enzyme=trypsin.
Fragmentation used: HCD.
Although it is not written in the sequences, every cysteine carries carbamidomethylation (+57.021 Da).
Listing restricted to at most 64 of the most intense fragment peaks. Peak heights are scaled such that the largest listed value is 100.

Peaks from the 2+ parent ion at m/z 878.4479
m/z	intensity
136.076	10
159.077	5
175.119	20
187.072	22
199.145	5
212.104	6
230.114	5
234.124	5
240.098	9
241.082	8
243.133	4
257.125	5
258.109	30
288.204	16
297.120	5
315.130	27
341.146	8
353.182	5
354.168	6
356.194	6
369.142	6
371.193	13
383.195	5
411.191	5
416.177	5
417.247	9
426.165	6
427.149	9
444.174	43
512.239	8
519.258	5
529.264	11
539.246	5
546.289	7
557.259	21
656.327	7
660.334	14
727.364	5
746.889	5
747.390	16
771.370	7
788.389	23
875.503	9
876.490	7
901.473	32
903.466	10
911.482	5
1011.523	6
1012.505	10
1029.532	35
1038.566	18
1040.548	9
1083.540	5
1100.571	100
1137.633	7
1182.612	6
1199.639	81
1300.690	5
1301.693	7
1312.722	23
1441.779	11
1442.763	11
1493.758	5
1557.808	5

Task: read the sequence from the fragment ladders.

Charge 2+ and m/z 878.4479 put the neutral mass of the precursor at 1754.881 Da.

The y series goes from the C-terminus, and its starting value is water plus a proton (19.018):
y1 175.119: +156.101 = R
y2 288.204: +113.085 = L/I
y3 417.247: +129.043 = E
y4 546.289: +129.042 = E
y5 660.334: +114.045 = N
y6 788.389: +128.055 = Q
y7 901.473: +113.084 = L/I
y8 1029.532: +128.059 = Q
y9 1100.571: +71.039 = A
y10 1199.639: +99.068 = V
y11 1312.722: +113.083 = L/I
y12 1441.779: +129.057 = E
Remaining mass between the last y ion and MH+: 314.11 = residues left unassigned

b ions read from the N-terminal end; the starting point is a proton (1.007):
b(n) 187.072: +186.065 = a gap (could be W, or A + D, or E + G, in either order)
b(n) 315.130: +128.058 = Q
b(n) 444.174: +129.044 = E
b(n) 557.259: +113.085 = L/I
b(n) 656.327: +99.068 = V
b(n) 727.364: +71.037 = A

From these steps alone: {186.065}QELVAQLQNEELR. Leu and Ile weigh the same, so both are written L.

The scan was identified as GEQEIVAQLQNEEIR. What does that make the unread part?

- GE: calculated 186.064, observed 186.065
Whole peptide: calculated 1754.880 Da, measured 1754.881.

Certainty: 99%
Annotated peaks:
1100.571: y9
1199.639: y10
444.174: b4
1029.532: y8
901.473: y7
258.109: int EQ
315.130: b3
1312.722: y11
788.389: y6
187.072: b2
557.259: b5
175.119: y1
288.204: y2
660.334: y5
371.193: int QEI
1441.779: y12
529.264: y4-NH3
1012.505: y8-NH3
240.098: int EQ-H2O
427.149: b4-NH3
417.247: y3
546.289: y4
656.327: b6
771.370: y6-NH3
1182.612: y10-NH3
426.165: b4-H2O
1011.523: y8-H2O
356.194: int LQN
1083.540: y9-NH3
353.182: int QEI-H2O
416.177: a4
230.114: int EQ-CO
297.120: b3-H2O
727.364: b7
159.077: a2
539.246: b5-H2O
243.133: int EI